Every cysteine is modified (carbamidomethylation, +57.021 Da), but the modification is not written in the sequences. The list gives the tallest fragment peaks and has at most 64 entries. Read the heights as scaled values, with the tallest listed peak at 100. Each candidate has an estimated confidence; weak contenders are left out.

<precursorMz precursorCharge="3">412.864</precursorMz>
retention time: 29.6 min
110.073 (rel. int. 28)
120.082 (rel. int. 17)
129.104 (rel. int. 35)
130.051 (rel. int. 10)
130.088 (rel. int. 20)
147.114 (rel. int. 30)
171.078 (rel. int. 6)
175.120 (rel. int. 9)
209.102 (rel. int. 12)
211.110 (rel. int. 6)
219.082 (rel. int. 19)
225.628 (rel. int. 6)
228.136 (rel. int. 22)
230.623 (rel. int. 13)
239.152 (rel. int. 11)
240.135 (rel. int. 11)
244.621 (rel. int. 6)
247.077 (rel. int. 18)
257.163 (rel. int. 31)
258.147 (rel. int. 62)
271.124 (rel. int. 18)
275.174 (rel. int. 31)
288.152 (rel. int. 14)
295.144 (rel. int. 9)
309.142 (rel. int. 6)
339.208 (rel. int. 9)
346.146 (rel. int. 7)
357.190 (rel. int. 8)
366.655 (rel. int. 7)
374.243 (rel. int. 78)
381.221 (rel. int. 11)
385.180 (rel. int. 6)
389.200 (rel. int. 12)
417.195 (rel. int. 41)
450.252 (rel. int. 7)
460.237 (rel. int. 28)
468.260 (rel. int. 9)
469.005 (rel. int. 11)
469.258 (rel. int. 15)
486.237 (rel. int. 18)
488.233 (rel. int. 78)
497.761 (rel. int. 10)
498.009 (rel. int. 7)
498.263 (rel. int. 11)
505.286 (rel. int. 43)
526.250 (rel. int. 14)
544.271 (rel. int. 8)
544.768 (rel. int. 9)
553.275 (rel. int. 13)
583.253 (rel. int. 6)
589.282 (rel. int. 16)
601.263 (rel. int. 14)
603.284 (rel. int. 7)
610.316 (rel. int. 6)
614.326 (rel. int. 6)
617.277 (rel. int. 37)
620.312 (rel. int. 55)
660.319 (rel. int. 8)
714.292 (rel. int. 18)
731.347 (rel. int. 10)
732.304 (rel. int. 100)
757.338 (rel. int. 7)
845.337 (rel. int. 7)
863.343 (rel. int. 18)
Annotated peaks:
147.114: y1 +K
275.174: y2 +Q
374.243: y3 +V
505.286: y4 +M
620.312: y5 +D
553.275: y9++
288.152: b2 +MR
417.195: b3 +E
209.102: b3++
488.233: b4 +A
244.621: b4++
617.277: b5 +E
309.142: b5++
732.304: b6 +D
366.655: b6++
863.343: b7 +M
129.104: y1-H2O
130.088: y1-NH3
257.163: y2-H2O
258.147: y2-NH3
603.284: y5-NH3
731.347: y6-H2O
544.271: y9-H2O++
271.124: b2-NH3
714.292: b6-H2O
845.337: b7-H2O
389.200: a3
460.237: a4
589.282: a5
219.082: internal-DM-CO
228.136: internal-VQ
247.077: internal-DM
346.146: internal-DMV
357.190: internal-REA
486.237: internal-REAE
544.768: y9-H2O++ 13C
Sequence: MREAEDMVQK
Est. probability: 99%
Molecular formula: C49H85N15O18S2
Calculated mass: 1235.5638 Da
Cleavages seen: 9 of 9
Protein match: Mitotic spindle assembly checkpoint protein MAD1 (MAD1L1, Q9Y6D9)
Protein positions: 435-444
Species: Homo sapiens
Precursor neutral mass: 1235.570 Da
Order not fixed by the main ion series: none

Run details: In terms of species, the sample is from Homo sapiens. Proteins were subjected to digestion with trypsin. Fragmentation | HCD.